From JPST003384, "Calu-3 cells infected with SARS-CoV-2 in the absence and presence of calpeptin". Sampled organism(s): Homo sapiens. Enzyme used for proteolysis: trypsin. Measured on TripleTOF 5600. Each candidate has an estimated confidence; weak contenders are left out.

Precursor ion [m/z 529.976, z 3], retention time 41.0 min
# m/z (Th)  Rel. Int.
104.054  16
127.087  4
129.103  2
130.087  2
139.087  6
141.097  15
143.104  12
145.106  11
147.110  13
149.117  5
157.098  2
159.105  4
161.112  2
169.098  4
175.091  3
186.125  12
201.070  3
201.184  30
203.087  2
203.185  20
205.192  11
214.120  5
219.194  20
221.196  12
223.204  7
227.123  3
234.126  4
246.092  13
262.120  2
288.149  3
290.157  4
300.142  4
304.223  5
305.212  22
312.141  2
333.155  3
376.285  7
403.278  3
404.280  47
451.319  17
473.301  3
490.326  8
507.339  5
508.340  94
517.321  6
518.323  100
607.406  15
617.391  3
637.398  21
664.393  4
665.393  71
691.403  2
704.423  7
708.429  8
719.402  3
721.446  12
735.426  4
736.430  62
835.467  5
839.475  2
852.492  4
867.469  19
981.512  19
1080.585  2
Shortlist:
#1 (itraq8)-VNFAMNVGK(itraq8) (99%)
Modified residues: an iTRAQ 8-plex tag on the N-terminus and an iTRAQ 8-plex tag on K9
Formula: C57[13C]14H118N18[15N]2O18S
Explained intensity: 73%
Bonds covered: 8 of 8
Source protein: Pyruvate kinase PKM (PKM, P14618)
Position in protein: 490-498
Species: Homo sapiens
Residues whose order the peaks leave open: none
Fragment matches:
104.05: M immonium
129.10: VG-CO internal
157.10: VG internal
175.09: AM-CO internal
186.13: NV-CO internal
203.09: AM internal
214.12: NV internal
234.13: NF-CO internal
246.09: MN internal
262.12: NF internal
305.21: whole tag
333.16: NFA internal
376.29: a1
404.28: b1
451.32: y1
490.33: a2
508.34: y2
518.32: b2
607.41: y3
637.40: a3
665.39: b3
704.42: y4-NH3
708.43: a4
719.40: b4-NH3
721.45: y4
736.43: b4
835.47: y5-NH3
839.48: a5
852.49: y5
867.47: b5
981.51: b6
1080.59: b7